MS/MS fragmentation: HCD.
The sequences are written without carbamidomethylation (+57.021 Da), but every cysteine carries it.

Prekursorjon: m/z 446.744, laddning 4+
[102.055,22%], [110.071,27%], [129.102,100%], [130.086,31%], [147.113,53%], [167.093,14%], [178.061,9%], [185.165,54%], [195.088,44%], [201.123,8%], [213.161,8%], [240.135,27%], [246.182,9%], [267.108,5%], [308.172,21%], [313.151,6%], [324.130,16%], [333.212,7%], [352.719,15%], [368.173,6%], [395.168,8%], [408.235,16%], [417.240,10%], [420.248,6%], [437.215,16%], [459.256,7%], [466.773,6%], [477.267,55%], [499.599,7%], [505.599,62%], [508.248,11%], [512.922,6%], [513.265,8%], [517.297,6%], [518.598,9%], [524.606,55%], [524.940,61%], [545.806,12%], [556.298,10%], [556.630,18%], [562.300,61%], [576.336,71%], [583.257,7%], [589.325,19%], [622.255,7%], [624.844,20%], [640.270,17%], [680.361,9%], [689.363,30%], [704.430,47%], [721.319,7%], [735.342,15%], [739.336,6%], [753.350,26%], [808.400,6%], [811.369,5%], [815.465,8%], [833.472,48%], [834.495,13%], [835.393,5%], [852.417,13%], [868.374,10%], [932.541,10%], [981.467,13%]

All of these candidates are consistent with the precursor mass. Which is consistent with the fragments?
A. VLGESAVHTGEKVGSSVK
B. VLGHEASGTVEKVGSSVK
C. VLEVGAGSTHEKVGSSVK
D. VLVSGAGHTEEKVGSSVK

Answer: B

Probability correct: 0.99
Fragment assignments:
ion	m/z
E immonium	102.055
H immonium	110.071
y1-H2O+	129.102
y1-NH3+	130.086
y1+	147.113
internal GH-CO	167.093
a2+	185.165
internal GH	195.088
internal TV	201.123
b2+	213.161
y2+	246.182
internal HE	267.108
internal LGH	308.172
internal GHE	324.130
y3+	333.212
y7++	352.719
internal GHEA	395.168
y8-H2O++	408.235
y8++	417.240
y4+	420.248
internal LGHE	437.215
y5-H2O+	459.256
y9++	466.773
y5+	477.267
y15+++	505.599
y10++	517.297
y16+++	524.606
y16+++ iso1	524.940
y11++	545.806
y17+++	562.300
y6+	576.336
y12++	589.325
y13++	624.844
y14-H2O++	680.361
y14++	689.363
y7+	704.430
y8-H2O+	815.465
y8+	833.472
b9+	852.417
y9+	932.541